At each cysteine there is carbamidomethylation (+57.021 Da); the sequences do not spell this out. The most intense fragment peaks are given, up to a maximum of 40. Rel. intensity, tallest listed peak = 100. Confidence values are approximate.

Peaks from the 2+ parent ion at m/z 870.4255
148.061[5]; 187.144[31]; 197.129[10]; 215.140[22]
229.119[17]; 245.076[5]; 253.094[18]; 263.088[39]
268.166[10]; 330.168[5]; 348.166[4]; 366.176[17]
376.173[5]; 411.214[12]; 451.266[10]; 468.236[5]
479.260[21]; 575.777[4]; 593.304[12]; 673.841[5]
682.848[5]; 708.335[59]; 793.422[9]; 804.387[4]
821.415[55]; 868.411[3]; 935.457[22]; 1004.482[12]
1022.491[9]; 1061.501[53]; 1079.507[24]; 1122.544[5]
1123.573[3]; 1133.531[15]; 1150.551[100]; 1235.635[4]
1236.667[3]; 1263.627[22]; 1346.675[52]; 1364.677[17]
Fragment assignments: 148.061 -> y1; 187.144 -> int. LT-CO; 197.129 -> int. LT-H2O; 215.140 -> int. LT; 229.119 -> int. DL; 245.076 -> y2-H2O; 253.094 -> b2; 263.088 -> y2; 330.168 -> int. TID; 348.166 -> b3-H2O; 366.176 -> b3; 376.173 -> y3; 451.266 -> a4; 468.236 -> b8(2+); 479.260 -> b4; 575.777 -> b11(2+); 593.304 -> b5; 673.841 -> b13-H2O(2+); 682.848 -> b13(2+); 708.335 -> b6; 793.422 -> a7; 804.387 -> b7-NH3; 821.415 -> b7; 935.457 -> b8; 1004.482 -> b9-H2O; 1022.491 -> b9; 1061.501 -> b10-H2O; 1079.507 -> b10; 1133.531 -> b11-NH3; 1150.551 -> b11; 1235.635 -> a12; 1263.627 -> b12; 1346.675 -> b13-H2O; 1364.677 -> b13
Proposed peptide: HDLINDINSGALTIDE (confidence 99%)
Modified residues: none
Precursor error: -0.5 ppm
Matched intensity: 95%
Backbone bonds with an ion: 14 of 15
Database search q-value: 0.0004

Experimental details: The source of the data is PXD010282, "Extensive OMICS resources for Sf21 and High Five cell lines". The study's record names Spodoptera frugiperda and Trichoplusia ni. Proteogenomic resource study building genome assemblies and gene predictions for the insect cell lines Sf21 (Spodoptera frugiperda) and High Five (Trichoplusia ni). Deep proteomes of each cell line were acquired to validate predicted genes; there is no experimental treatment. Digestion enzyme: trypsin. Fragments with a clear isotope pattern were recalculated as singly charged ions.